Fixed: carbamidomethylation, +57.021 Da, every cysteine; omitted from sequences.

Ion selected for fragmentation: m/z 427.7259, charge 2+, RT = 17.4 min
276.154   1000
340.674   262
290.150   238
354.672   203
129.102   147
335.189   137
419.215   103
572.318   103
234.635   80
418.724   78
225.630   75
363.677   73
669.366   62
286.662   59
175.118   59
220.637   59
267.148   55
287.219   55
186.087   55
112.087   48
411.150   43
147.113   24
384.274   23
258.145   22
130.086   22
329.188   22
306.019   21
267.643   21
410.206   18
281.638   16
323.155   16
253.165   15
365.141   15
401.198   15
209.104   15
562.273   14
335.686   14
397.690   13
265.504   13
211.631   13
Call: ANPPGKDR
Match confidence: 85%
Close rivals: none of these, 15%
Monoisotopic mass: 853.4406 Da
Mass error: -3.9 ppm
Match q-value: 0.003
Taxon: Homo sapiens
Fragment ions: 112.087 (R-NH3 immonium), 175.118 (y1), 186.087 (b2), 286.662 (y5^2), 290.150 (y2), 335.189 (y6^2), 340.674 (b7^2), 418.724 (prec-H2O^2), 419.215 (prec-NH3^2), 572.318 (y5), 669.366 (y6)

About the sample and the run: Derived from Homo sapiens. Sample details: run type: fraction series; material: kidney cortex biopsy, pooled; fraction: gel slice 05. The protein sample was treated with trypsin for digestion. Instrument used: Q Exactive HF.